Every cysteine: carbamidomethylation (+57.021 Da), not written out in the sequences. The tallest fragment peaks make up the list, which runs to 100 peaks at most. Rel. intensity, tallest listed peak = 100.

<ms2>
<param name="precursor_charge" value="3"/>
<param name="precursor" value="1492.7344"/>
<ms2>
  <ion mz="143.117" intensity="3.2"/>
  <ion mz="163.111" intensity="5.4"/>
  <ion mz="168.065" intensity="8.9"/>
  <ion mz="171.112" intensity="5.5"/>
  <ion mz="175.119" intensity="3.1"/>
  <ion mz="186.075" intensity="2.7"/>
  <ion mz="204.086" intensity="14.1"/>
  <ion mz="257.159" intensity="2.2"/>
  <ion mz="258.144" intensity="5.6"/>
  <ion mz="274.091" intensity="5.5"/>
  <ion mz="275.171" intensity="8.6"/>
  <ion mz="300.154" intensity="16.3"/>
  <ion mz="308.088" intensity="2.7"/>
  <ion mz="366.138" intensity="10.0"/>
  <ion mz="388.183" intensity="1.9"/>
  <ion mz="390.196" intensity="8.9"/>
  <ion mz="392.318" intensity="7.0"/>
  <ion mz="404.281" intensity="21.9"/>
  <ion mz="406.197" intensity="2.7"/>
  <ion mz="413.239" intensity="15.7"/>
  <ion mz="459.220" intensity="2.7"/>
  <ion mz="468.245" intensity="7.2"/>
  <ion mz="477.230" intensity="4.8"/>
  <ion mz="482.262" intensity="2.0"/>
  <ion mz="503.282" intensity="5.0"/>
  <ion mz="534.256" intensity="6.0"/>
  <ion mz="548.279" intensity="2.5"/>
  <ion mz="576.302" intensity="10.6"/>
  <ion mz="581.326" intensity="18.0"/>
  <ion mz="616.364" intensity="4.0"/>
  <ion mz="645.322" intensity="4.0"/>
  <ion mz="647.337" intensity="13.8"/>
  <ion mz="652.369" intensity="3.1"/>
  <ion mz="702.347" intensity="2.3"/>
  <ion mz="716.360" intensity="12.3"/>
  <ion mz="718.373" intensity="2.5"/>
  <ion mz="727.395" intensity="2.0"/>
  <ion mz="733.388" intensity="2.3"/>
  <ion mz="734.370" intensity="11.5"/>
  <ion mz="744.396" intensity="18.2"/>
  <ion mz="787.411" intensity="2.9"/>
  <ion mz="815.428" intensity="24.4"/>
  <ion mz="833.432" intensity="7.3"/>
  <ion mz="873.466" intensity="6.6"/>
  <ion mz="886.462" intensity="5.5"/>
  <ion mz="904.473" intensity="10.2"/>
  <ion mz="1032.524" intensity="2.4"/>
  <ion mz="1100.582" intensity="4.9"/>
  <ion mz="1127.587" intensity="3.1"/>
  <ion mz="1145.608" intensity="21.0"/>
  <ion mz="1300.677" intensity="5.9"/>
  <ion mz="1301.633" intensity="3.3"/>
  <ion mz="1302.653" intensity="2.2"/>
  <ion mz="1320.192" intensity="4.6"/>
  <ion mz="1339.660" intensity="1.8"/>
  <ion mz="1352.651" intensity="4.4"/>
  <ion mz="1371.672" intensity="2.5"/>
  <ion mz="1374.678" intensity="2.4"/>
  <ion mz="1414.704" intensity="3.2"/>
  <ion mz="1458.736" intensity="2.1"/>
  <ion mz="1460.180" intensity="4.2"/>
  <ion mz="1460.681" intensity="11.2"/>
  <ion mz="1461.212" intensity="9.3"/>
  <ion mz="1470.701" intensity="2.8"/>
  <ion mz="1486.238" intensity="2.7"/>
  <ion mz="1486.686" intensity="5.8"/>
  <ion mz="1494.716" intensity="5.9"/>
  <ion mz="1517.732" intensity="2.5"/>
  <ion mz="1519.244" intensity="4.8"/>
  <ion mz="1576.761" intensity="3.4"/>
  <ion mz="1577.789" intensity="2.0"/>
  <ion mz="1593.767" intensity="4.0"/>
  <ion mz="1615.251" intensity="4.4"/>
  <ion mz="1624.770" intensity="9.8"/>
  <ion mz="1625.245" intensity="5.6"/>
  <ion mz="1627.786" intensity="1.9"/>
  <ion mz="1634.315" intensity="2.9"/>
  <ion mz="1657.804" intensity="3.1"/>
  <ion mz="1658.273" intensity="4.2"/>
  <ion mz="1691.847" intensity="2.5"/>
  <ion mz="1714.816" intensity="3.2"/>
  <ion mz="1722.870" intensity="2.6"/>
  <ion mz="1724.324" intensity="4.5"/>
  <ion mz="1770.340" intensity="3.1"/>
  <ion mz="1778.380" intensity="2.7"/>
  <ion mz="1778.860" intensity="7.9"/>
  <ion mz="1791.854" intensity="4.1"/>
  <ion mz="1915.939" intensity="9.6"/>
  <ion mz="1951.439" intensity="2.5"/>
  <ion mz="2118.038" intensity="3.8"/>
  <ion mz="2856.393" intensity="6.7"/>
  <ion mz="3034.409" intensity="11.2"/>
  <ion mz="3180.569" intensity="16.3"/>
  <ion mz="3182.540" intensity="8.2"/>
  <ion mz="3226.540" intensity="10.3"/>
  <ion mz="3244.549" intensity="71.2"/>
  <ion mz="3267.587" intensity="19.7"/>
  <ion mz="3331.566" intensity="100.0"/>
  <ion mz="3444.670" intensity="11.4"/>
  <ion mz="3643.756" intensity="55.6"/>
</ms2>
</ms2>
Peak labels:
143.117,a2
171.112,b2
257.159,y2-H2O
258.144,y2-NH3
275.171,y2
300.154,b3
388.183,int EIY-H2O
390.196,y3
406.197,int EIY
413.239,b4
477.230,int EIYA
503.282,y4
576.302,b5
616.364,y5
647.337,b6
716.360,b7-H2O
727.395,y6-NH3
734.370,b7
815.428,b8-H2O
833.432,b8
873.466,y7
886.462,b9-H2O
904.473,b9
1032.524,b10
1100.582,y9
1127.587,b11-H2O
1145.608,b11
1300.677,y11
1301.633,y22^2+
1460.180,y25^2+
1460.681,y25^2+ isotope
1517.732,y26^2+
1576.761,y13
1615.251,b30-H2O^2+
1657.804,y29-NH3^2+
3034.409,y26
3226.540,y28-H2O
3244.549,y28
3267.587,y29-CH4SO
3331.566,y29
3444.670,y30
3643.756,y32
Likeliest peptide: AVEIYASVAQLSPLDSETLENEANNIKM(+15.99)EAENLEQLIDQK [0.99]
PTMs: oxidation on M28 | Formula: C191H311N49O72S | Calculated monoisotopic mass: 4475.1901 Da | Order not shown by the fragments: A1-V2, P13-L14, S16-T18, L19-K27, M28-E29, A30-E31, N32-L33, E34-Q35, Q39-K40

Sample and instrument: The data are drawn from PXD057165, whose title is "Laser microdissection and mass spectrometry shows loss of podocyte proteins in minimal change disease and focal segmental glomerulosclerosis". Taxonomy: Homo sapiens. Conditions of this sample: material: kidney glomeruli (laser-microdissected, FFPE biopsy); clinical group: minimal change disease. Protease used: trypsin. Instrument = Q Exactive.